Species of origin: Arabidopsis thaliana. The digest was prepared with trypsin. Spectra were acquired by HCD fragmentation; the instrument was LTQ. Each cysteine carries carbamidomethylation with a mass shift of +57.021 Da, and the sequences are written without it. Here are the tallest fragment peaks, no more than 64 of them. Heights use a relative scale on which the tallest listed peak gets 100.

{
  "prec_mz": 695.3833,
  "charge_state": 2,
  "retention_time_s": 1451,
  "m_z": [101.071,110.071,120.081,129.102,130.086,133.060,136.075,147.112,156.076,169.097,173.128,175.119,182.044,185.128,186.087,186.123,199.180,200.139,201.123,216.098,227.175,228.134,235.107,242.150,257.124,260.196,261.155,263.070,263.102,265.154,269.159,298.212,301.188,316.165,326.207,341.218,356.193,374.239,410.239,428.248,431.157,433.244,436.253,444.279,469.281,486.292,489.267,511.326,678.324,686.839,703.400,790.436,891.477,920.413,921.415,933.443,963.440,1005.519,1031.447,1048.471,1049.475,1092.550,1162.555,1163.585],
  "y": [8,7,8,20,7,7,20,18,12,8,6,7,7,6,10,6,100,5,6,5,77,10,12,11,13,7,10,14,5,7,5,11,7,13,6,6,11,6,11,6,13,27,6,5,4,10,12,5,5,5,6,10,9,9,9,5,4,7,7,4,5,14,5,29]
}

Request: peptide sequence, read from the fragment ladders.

From precursor m/z 695.3833 and charge 2+, the neutral mass comes to 1388.752 Da.

y ladder from the C-terminus, baseline water + proton = 19.018:
y1 147.112: +128.094 = K
y2 261.155: +114.043 = N
y3 374.239: +113.084 = L/I
y4 489.267: +115.028 = D
y6 703.400: +214.133 = a gap, perhaps L/I + T
y7 790.436: +87.036 = S
y8 891.477: +101.041 = T
y9 1005.519: +114.042 = N
y10 1092.550: +87.031 = S
y11 1163.585: +71.035 = A
The gap from the last y ion to the whole peptide (MH+) is 226.17, which corresponds to a gap consistent with L/I + L/I

b ladder from the N-terminus, baseline proton = 1.007:
b2 227.175: +226.168 = a gap consistent with L/I + L/I
b3 298.212: +71.037 = A

From these steps alone: {226.168}ASNTS{214.133}DLNK. I and L are not distinguished.

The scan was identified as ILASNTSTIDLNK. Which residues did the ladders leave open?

226.168 Da is IL, whose residues add up to 226.168.
214.133 Da is TI, whose residues add up to 214.132.
Whole peptide: calculated 1388.751 Da, measured 1388.752.

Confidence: 0.99
Peak assignments:
y1-18	129.102
y1-17	130.086
y1	147.112
internal LA	185.128
a2	199.180
internal LN-28	200.139
internal NT	216.098
b2	227.175
internal LN	228.134
y2	261.155
b3	298.212
y3	374.239
y4	489.267
y6	703.400
y7	790.436
y8	891.477
y9	1005.519
y10	1092.550
y11	1163.585